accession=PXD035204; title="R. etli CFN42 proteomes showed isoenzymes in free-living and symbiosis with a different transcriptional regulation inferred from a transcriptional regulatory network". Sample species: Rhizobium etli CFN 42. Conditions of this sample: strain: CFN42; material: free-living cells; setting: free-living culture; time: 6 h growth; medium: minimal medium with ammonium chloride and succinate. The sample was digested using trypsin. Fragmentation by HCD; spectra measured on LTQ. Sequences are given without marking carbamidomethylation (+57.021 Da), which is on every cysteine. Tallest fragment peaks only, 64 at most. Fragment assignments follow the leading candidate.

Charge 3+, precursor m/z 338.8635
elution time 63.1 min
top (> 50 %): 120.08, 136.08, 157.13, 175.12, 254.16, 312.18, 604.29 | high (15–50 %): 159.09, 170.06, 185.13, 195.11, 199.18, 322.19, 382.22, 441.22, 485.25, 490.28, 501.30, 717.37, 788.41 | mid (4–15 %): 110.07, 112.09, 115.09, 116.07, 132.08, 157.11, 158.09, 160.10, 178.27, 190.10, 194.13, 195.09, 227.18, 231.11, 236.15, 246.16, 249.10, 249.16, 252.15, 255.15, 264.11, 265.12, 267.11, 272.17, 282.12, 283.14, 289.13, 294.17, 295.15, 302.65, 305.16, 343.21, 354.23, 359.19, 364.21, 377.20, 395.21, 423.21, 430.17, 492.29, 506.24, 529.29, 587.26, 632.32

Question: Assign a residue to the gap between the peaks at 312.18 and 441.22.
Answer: Measured gap 129.04 versus residue mass 129.04: a match to glutamate (E).

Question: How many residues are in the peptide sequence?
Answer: 8 residues.

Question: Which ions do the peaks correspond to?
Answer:
175.12: y1 +R
312.18: y2 +H
441.22: y3 +E
604.29: y4 +Y
302.65: y4++
717.37: y5 +L
359.19: y5++
788.41: y6 +A
227.18: b2 +LI
157.11: y1-H2O
158.09: y1-NH3
294.17: y2-H2O
295.15: y2-NH3
423.21: y3-H2O
587.26: y4-NH3
199.18: a2
157.13: internal IA-CO
185.13: internal IA
249.10: internal EH-H2O
267.11: internal EH
430.17: internal YEH
110.07: immonium H
112.09: immonium R-NH3
136.08: immonium Y

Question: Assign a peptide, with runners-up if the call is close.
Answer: LIALYEHR - high